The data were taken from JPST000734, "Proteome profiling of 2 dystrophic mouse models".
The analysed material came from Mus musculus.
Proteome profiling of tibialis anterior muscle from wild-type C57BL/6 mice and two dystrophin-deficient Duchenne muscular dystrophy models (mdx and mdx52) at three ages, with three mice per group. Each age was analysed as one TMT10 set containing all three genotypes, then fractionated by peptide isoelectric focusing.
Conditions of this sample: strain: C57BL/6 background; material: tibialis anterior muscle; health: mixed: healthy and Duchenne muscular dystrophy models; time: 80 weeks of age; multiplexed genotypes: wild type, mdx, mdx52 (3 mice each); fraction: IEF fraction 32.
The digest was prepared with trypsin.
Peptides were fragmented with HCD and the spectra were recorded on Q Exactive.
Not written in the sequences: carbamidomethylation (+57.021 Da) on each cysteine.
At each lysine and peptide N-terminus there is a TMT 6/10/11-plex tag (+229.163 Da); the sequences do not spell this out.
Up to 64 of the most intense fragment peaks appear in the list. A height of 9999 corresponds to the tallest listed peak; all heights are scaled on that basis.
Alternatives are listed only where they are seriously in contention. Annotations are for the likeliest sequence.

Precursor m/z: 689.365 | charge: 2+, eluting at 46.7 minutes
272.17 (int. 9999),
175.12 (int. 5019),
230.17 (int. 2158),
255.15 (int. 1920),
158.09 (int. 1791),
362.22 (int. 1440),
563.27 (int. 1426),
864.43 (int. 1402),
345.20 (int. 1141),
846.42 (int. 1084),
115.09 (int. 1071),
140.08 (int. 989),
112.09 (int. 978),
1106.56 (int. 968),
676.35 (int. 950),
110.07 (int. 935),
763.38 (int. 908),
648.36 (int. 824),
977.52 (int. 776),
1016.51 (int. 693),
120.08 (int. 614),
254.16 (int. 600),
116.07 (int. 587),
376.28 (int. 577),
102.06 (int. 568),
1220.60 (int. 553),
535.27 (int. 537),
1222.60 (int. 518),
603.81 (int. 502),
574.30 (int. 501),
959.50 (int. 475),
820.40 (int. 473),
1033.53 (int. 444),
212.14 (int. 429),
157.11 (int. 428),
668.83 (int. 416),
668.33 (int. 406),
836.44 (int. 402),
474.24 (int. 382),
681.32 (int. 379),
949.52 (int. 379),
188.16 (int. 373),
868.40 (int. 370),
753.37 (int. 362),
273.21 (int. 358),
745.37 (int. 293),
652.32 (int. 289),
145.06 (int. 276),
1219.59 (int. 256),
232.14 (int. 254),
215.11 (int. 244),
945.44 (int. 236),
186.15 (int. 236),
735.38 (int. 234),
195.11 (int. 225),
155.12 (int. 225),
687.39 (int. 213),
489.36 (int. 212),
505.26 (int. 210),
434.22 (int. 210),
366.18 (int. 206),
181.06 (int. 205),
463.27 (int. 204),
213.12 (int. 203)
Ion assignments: [(175.12, "y1"), (272.17, "y2"), (1033.53, "y8"), (345.20, "b1"), (563.27, "b2"), (676.35, "b3"), (763.38, "b4"), (864.43, "b5"), (977.52, "b6"), (1106.56, "b7"), (157.11, "y1-H2O"), (158.09, "y1-NH3"), (254.16, "y2-H2O"), (255.15, "y2-NH3"), (1016.51, "y8-NH3"), (745.37, "b4-H2O"), (846.42, "b5-H2O"), (959.50, "b6-H2O"), (535.27, "a2"), (648.36, "a3"), (735.38, "a4"), (836.44, "a5"), (949.52, "a6"), (102.06, "E immonium"), (112.09, "R-NH3 immonium"), (230.17, "cleaved tag")]
Leading candidate: DW[Dioxidation]LSTLEPR
Estimated confidence: very likely, 90%
Modifications: dioxidation on W2
Share of listed intensity explained: 69%
Cleavages seen: 8 of 8
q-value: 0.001
Protein: Vacuolar protein sorting-associated protein 51 homolog (Vps51, Q3UVL4)
Protein's organism: Mus musculus
Measured neutral mass: 1376.715 Da